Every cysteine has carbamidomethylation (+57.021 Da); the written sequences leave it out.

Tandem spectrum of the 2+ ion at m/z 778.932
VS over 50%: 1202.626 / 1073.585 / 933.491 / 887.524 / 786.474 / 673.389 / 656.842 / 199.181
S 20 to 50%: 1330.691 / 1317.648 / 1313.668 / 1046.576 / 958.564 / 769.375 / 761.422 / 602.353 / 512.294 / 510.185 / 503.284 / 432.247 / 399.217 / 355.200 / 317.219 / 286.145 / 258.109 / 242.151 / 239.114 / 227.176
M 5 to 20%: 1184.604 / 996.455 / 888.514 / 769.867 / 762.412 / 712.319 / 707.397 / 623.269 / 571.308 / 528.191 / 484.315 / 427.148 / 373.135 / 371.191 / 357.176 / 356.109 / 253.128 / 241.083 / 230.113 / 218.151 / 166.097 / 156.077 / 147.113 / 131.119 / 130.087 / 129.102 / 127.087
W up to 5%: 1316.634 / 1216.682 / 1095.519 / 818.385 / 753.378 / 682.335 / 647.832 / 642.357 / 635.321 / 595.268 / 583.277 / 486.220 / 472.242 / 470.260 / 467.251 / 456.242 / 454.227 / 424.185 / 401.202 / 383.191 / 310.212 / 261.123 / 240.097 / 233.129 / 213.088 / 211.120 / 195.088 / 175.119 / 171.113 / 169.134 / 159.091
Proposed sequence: LLQEDATLAVADVAK 0.99
Mods: none | Molecular formula: C68H117N17O24 | Calculated mass: 1555.8457 Da | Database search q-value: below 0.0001 | Source protein: Transcriptional regulator, AsnC family (BruAb1_0880, Q57DN8) | Residues: 11-25 | Neutral mass: 1555.849 Da | Order taken from the database: none
Identified fragments:
y1-H2O	129.102
y1-NH3	130.087
y1	147.113
int. AV	171.113
a2	199.181
y2	218.151
b2	227.176
int. QE-CO	230.113
int. QE-H2O	240.097
int. LQ	242.151
int. QE	258.109
y3	317.219
int. AVAD	357.176
int. LQE	371.191
int. QED	373.135
int. DATL	401.202
y4	432.247
b4-NH3	467.251
int. LQED	486.220
y5	503.284
y6	602.353
y13-H2O++	656.842
y7	673.389
b7-H2O	753.378
y8	786.474
y9	887.524
y10	958.564
y11	1073.585
y12	1202.626
y13-NH3	1313.668
y13	1330.691
Further peaks fit a co-eluting peptide: IIDGIIPEPLGGAHR/2 at m/z 779.44, with y1 175.119, y7 707.397, y9 933.491, y10 1046.576, y12 1216.682

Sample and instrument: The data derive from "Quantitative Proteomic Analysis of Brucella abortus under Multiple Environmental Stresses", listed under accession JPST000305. organism=Brucella abortus. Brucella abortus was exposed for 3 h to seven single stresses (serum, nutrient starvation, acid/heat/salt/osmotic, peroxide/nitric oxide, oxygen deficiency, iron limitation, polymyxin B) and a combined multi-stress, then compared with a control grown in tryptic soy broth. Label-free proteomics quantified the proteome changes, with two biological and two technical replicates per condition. Sample details: strain: 104-M; material: cells. The sample was digested using trypsin. Spectra were acquired on Q Exactive.